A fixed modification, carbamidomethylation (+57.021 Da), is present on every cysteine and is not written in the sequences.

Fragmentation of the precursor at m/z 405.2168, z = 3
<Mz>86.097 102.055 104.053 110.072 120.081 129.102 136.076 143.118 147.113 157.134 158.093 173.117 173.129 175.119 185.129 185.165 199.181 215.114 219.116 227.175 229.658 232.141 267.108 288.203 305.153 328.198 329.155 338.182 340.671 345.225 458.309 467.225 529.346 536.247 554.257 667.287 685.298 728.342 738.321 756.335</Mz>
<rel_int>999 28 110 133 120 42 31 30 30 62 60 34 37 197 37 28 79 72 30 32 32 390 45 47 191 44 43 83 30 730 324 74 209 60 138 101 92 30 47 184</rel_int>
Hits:
* SLHESMALLGR, 99%
Molecular formula: C51H88N16O16S
Theoretical neutral mass: 1212.6285 Da
Precursor error: +0.1 ppm
Intensity explained: 88%
Cleavages seen: 8 of 10
From protein: Transcriptional regulator (H16_B1722, Q0K0G7)
Position in protein: 163-173
Order taken from the database: S1-H3
Fragment annotation: 86.10 (imm. L/I), 102.06 (imm. E), 104.05 (imm. M), 110.07 (imm. H), 157.13 (AL-CO internal), 158.09 (y1-NH3+), 173.12 (y3++), 173.13 (a2+), 175.12 (y1+), 185.13 (AL internal), 199.18 (LL-CO internal), 215.11 (y2-NH3+), 227.18 (LL internal), 229.66 (y4++), 232.14 (y2+), 267.11 (HE internal), 328.20 (y3-NH3+), 338.18 (b3+), 345.23 (y3+), 458.31 (y4+), 467.23 (b4+), 529.35 (y5+), 536.25 (b5-H2O+), 554.26 (b5+), 667.29 (b6-H2O+), 685.30 (b6+), 728.34 (a7+), 738.32 (b7-H2O+), 756.34 (b7+)

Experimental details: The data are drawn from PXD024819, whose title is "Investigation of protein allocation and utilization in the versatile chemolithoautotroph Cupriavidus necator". organism=Cupriavidus necator H16. Experimental condition: strain: H16 (DSM 428); genome: GCA_000009285.2; material: whole cells; setting: chemostat steady state; medium: minimal medium, ammonium limitation (fructose carbon source); dilution rate: 0.20 per hour. The protein sample was treated with trypsin for digestion. Spectra from Q Exactive HF, fragmentation method HCD.